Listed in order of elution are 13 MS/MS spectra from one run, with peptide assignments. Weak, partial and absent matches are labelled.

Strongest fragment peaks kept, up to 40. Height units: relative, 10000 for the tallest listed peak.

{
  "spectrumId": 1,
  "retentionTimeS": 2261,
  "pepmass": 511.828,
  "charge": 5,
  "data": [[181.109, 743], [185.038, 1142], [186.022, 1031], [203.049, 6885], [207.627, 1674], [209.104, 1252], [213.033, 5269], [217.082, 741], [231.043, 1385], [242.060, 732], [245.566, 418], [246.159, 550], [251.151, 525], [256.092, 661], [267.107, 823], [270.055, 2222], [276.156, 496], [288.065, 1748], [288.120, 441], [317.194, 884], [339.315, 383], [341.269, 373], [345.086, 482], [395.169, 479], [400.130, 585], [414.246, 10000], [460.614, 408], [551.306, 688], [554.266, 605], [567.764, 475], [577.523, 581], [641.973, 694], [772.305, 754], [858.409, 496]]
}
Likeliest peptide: C[+39.9949]SGGTDAAHESAAPERSEHAHPAAR
Certainty: 40%
Ions assigned: 181.109 -> internal AH-28; 203.049 -> a_2; 207.627 -> y_4^2+; 209.104 -> internal AH; 213.033 -> b_2-18; 217.082 -> internal TD; 231.043 -> b_2; 246.159 -> y_2; 267.107 -> internal HE; 270.055 -> b_3-18; 276.156 -> y_5^2+; 288.065 -> b_3; 288.120 -> internal TDA; 317.194 -> y_3; 345.086 -> b_4; 395.169 -> internal DAAH; 414.246 -> y_4; 551.306 -> y_5; 641.973 -> y_18^3+; 858.409 -> y_16^2+

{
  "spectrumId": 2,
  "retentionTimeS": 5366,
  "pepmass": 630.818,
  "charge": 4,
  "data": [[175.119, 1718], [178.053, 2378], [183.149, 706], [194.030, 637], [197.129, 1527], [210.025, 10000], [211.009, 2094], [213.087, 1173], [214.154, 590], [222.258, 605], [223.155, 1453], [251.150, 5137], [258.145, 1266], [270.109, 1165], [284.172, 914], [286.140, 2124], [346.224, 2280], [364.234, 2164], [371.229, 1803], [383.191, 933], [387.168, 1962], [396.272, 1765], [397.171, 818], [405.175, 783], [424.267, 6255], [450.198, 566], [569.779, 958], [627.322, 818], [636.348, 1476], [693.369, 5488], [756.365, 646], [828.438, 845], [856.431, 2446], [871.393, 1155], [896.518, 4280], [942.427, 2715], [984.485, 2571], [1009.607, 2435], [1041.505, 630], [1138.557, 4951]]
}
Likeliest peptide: RAPVPDGYQLN[+0.9840]GIPVADEGSAQHK
Certainty: 90%
Formula: C109H170N32O37
Ions assigned: 270.109 -> internal PDG; 284.172 -> y_2; 286.140 -> internal LN[+0.9840]G; 383.191 -> internal N[+0.9840]GIP; 396.272 -> a_4; 424.267 -> b_4; 569.779 -> y_11^2+; 627.322 -> y_6; 636.348 -> b_6; 693.369 -> b_7; 756.365 -> y_7; 828.438 -> a_8; 856.431 -> b_8; 871.393 -> y_8; 942.427 -> y_9; 984.485 -> b_9; 1041.505 -> y_10; 1138.557 -> y_11

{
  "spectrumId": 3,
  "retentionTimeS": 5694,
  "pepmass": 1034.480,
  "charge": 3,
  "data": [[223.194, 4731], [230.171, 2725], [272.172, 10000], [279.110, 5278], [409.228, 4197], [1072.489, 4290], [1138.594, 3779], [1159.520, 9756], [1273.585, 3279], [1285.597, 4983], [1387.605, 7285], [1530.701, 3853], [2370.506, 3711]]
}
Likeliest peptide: AGGPDTERTLSEANATAADISGSEM[+15.9949]SGVHPR as its M+1 isotope
Certainty: 60%
Ions assigned: 272.172 -> y_2; 409.228 -> y_3; 1072.489 -> y_10; 1159.520 -> y_11; 1285.597 -> b_13; 1387.605 -> y_13

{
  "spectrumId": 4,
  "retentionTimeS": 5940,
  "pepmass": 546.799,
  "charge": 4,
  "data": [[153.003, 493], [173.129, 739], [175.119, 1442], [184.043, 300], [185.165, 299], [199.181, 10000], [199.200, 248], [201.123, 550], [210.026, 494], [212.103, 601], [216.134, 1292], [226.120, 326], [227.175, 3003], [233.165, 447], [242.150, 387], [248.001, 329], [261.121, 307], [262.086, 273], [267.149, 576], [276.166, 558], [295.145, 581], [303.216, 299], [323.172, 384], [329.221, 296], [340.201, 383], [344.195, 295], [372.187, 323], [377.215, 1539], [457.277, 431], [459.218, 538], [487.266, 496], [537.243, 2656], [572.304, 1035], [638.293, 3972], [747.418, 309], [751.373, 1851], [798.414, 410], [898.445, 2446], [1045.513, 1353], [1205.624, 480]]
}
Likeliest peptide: LILSKQDPNKFFITC[+57.0215]TTR as its M+2 isotope
Certainty: 99%
Formula: C98H160N26O28S
Ions assigned: 173.129 -> internal LS-28; 175.119 -> y_1; 199.181 -> a_2; 201.123 -> internal LS; 212.103 -> internal PN; 216.134 -> internal SK; 227.175 -> b_2; 262.086 -> internal TC[+57.0215]; 267.149 -> internal FF-28; 276.166 -> y_2; 295.145 -> internal FF; 340.201 -> internal PNK; 344.195 -> internal SKQ; 372.187 -> internal KQD; 377.215 -> y_3; 457.277 -> internal LSKQ; 459.218 -> internal SKQD; 487.266 -> internal PNKF; 537.243 -> y_4; 638.293 -> y_5; 747.418 -> internal PNKFFI; 751.373 -> y_6; 898.445 -> y_7; 1045.513 -> y_8

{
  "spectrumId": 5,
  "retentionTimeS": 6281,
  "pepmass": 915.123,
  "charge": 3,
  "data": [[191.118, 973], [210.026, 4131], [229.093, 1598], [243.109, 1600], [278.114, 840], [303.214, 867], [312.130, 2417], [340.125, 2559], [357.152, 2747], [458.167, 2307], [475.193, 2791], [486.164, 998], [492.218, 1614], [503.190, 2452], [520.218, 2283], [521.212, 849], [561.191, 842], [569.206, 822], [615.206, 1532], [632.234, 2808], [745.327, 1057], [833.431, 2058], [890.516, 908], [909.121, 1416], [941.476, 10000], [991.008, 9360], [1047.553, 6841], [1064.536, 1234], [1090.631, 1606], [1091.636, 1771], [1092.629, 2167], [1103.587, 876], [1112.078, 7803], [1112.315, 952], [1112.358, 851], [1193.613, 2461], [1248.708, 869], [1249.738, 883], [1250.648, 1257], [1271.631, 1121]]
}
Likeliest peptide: AGNNYELVSEAGHEREATENLAVLR as its M+1 isotope
Certainty: 90%
Formula: C115H184N36O42
Ions assigned: 229.093 -> internal NN; 243.109 -> b_3; 278.114 -> internal NY; 340.125 -> b_4-17; 357.152 -> b_4; 492.218 -> a_5; 503.190 -> b_5-17; 520.218 -> b_5; 632.234 -> b_6-17; 745.327 -> b_7-17; 833.431 -> y_15^2+; 909.121 -> prec-17^3+; 941.476 -> y_17^2+; 991.008 -> y_18^2+; 1047.553 -> y_19^2+; 1112.078 -> y_20^2+; 1193.613 -> y_21^2+; 1250.648 -> y_22^2+

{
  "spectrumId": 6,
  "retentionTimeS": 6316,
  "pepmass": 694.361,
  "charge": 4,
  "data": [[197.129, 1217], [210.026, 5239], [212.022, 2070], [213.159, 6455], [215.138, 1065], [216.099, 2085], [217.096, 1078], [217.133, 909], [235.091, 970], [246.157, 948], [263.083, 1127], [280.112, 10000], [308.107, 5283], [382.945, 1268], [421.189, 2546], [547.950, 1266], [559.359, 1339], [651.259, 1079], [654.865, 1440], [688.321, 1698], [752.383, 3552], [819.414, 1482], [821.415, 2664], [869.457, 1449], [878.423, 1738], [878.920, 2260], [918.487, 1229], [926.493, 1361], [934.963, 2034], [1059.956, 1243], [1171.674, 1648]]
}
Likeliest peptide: C[+57.0215]FLTSSQVLTEAQHQQGGNKLLSAR as its M+1 isotope
Certainty: 90%
Formula: C117H193N37O39S
Ions assigned: 246.157 -> y_2; 280.112 -> a_2; 308.107 -> b_2; 421.189 -> b_3; 559.359 -> y_5; 654.865 -> y_12^2+; 869.457 -> y_16^2+; 1171.674 -> y_11

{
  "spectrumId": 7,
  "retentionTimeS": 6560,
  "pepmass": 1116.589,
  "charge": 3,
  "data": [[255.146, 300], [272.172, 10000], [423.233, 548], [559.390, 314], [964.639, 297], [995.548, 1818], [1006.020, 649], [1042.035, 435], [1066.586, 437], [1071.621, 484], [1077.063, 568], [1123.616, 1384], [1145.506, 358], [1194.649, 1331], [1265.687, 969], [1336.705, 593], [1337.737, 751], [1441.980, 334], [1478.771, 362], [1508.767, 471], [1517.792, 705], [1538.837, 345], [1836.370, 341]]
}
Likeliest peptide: TALHHQLLRPAVTEEAAGDAAAGAPVVALEDPR as its M+1 isotope
Certainty: 90%
Formula: C145H236N44O47
Ions assigned: 255.146 -> y_2-17; 272.172 -> y_2; 423.233 -> b_4; 995.548 -> y_9; 1006.020 -> b_19^2+; 1066.586 -> y_10; 1077.063 -> b_21^2+; 1123.616 -> y_11; 1194.649 -> y_12; 1265.687 -> y_13; 1336.705 -> y_14; 1508.767 -> y_16

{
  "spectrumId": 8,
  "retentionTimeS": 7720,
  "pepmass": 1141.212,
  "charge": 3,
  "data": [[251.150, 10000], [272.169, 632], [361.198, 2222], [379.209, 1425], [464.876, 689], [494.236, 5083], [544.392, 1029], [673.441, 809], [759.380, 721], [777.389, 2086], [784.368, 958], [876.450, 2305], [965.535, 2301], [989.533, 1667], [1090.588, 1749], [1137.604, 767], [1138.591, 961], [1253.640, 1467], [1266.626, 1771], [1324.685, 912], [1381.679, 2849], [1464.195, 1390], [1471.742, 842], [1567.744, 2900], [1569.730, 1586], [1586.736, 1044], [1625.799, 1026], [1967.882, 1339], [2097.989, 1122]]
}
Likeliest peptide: HLQDPSVVLTYAEGDEVWDEGDYEELKRK as its M+1 isotope
Certainty: 99%
Formula: C151H226N38O53
Ions assigned: 251.150 -> b_2; 361.198 -> b_3-18; 379.209 -> b_3; 494.236 -> b_4; 544.392 -> y_4; 673.441 -> y_5; 759.380 -> b_7-18; 777.389 -> b_7; 784.368 -> y_12^2+; 876.450 -> b_8; 965.535 -> y_7; 989.533 -> b_9; 1090.588 -> b_10; 1137.604 -> y_9; 1253.640 -> b_11; 1266.626 -> y_10; 1324.685 -> b_12; 1381.679 -> y_11; 1464.195 -> y_25^2+; 1567.744 -> y_12; 1625.799 -> b_15; 1967.882 -> y_16

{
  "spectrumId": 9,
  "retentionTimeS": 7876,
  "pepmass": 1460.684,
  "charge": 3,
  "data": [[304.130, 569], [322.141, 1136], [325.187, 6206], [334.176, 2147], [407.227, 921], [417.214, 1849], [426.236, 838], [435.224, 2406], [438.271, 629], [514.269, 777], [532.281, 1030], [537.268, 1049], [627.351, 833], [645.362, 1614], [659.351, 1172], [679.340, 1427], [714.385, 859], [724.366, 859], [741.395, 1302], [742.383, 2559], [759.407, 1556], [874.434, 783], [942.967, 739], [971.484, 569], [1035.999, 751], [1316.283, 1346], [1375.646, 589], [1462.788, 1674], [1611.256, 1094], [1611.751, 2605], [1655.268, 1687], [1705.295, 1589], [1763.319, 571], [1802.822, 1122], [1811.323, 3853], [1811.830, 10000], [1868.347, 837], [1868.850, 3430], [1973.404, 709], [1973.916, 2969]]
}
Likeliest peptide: LGYTPINPDTSPMLMYSQYHWHYNLPQGMERPSSVNR
Certainty: 90%
Formula: C195H287N53O57S3
Ions assigned: 304.130 -> internal GYT-18; 322.141 -> internal GYT; 325.187 -> internal PIN; 334.176 -> b_3; 407.227 -> a_4; 417.214 -> b_4-18; 426.236 -> internal TPIN; 435.224 -> b_4; 514.269 -> b_5-18; 532.281 -> b_5; 537.268 -> internal PINPD; 627.351 -> b_6-18; 645.362 -> b_6; 659.351 -> y_6; 679.340 -> y_12^2+; 741.395 -> b_7-18; 742.383 -> b_7-17; 759.407 -> b_7; 874.434 -> y_15^2+; 942.967 -> y_16^2+; 971.484 -> b_9; 1035.999 -> y_17^2+; 1611.256 -> y_26^2+; 1611.751 -> y_26^2+ M+1; 1705.295 -> y_28^2+; 1802.822 -> y_30-17^2+; 1811.323 -> y_30^2+; 1811.830 -> y_30^2+ M+1; 1868.347 -> y_31^2+; 1868.850 -> y_31^2+ M+1; 1973.404 -> y_33^2+; 1973.916 -> y_33^2+ M+1

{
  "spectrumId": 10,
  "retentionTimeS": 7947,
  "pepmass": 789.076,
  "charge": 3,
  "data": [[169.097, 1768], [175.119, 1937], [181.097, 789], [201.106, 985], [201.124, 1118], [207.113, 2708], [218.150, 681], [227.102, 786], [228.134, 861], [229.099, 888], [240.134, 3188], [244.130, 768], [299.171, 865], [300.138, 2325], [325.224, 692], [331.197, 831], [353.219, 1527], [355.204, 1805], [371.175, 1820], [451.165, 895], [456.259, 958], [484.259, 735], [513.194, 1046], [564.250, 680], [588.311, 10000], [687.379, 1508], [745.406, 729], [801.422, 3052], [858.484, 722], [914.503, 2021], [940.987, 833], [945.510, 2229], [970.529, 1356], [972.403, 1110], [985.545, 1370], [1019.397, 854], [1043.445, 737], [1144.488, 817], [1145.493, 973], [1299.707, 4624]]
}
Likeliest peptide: MPAAISYMSIPEKSLAAFTHAK as its M+1 isotope
Certainty: 99%
Formula: C107H170N26O30S2
Ions assigned: 201.106 -> a_2; 201.124 -> y_2-17; 218.150 -> y_2; 229.099 -> b_2; 240.134 -> internal PAA; 300.138 -> b_3; 353.219 -> internal PAAI; 355.204 -> y_3; 371.175 -> b_4; 456.259 -> y_4; 484.259 -> b_5; 745.406 -> y_7; 858.484 -> y_8; 940.987 -> y_17^2+; 945.510 -> y_9; 1299.707 -> y_12

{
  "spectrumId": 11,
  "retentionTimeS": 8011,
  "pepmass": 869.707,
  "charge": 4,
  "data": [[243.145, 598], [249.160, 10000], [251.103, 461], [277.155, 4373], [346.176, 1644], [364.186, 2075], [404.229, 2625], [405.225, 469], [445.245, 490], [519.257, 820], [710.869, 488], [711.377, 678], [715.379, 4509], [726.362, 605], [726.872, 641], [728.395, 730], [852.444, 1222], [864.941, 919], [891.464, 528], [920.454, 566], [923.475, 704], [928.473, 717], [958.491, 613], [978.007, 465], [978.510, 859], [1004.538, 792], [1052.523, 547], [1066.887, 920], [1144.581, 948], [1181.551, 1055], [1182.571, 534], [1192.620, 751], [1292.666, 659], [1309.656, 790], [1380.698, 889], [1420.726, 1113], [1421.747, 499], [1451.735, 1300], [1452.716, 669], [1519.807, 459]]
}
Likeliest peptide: LYSVDANKLSTLDVVQYLAAKEEAHPVDWAK as its M+2 isotope
Certainty: 99%
Formula: C158H245N39O49
Ions assigned: 243.145 -> internal NK; 249.160 -> a_2; 251.103 -> internal YS; 277.155 -> b_2; 346.176 -> b_3-18; 364.186 -> b_3; 404.229 -> y_3; 405.225 -> internal AHPV; 445.245 -> b_4-18; 519.257 -> y_4; 710.869 -> b_13^2+; 711.377 -> b_13^2+ M+1; 715.379 -> y_6; 726.362 -> y_13^2+; 852.444 -> y_7; 864.941 -> prec-17^4+; 891.464 -> b_8; 923.475 -> y_8; 928.473 -> y_16^2+; 978.007 -> y_17^2+; 978.510 -> y_17^2+ M+1; 1004.538 -> b_9; 1052.523 -> y_9; 1181.551 -> y_10; 1192.620 -> b_11; 1309.656 -> y_11; 1380.698 -> y_12; 1420.726 -> b_13; 1451.735 -> y_13; 1519.807 -> b_14

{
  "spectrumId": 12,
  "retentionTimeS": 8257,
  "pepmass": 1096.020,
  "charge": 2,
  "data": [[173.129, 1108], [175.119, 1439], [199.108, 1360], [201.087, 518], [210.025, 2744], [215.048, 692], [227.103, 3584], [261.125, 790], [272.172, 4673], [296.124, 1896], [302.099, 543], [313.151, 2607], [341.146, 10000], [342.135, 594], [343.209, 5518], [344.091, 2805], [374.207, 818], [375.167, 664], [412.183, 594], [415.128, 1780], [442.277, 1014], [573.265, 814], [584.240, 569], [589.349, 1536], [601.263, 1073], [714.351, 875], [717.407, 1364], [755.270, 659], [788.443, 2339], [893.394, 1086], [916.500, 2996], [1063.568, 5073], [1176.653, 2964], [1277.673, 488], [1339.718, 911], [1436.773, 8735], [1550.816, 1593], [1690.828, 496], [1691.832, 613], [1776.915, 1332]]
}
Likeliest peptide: C[+39.9949]AEAPENPYLFQAQFVAPR
Certainty: 75%
Ions assigned: 175.119 -> y_1; 199.108 -> internal PE-28; 201.087 -> internal AE; 215.048 -> b_2; 227.103 -> internal PE; 261.125 -> internal PY; 272.172 -> y_2; 341.146 -> internal PEN; 343.209 -> y_3; 344.091 -> b_3; 374.207 -> internal PYL; 375.167 -> internal NPY; 412.183 -> internal APEN; 415.128 -> b_4; 442.277 -> y_4; 589.349 -> y_5; 601.263 -> internal PENPY; 714.351 -> internal PENPYL; 717.407 -> y_6; 755.270 -> b_7; 788.443 -> y_7; 916.500 -> y_8; 1063.568 -> y_9; 1176.653 -> y_10; 1339.718 -> y_11; 1436.773 -> y_12; 1550.816 -> y_13; 1776.915 -> y_15

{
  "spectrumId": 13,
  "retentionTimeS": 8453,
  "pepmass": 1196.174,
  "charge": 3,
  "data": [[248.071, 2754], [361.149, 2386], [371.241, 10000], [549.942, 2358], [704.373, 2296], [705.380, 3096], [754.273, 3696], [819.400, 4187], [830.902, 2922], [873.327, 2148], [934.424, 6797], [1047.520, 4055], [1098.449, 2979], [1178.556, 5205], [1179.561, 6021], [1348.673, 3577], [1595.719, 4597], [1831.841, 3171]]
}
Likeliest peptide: C[+57.0215]SLDYDPFVC[+57.0215]YGNYAYSC[+57.0215]GLMLDDFGEPVR as its M+3 isotope
Certainty: 90%
Formula: C158H223N37O51S4
Ions assigned: 248.071 -> b_2; 361.149 -> b_3; 371.241 -> y_3; 704.373 -> y_6; 705.380 -> y_6 M+1; 754.273 -> b_6; 819.400 -> y_7; 934.424 -> y_8; 1047.520 -> y_9; 1178.556 -> y_10; 1179.561 -> y_10 M+1; 1348.673 -> y_12; 1595.719 -> y_14

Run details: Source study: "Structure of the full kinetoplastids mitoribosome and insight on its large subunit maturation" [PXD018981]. Species in the dataset: Leishmania tarentolae and Trypanosoma cruzi cruzi. Protein cleavage by trypsin. MS instrument: Q Exactive | fragmentation: HCD.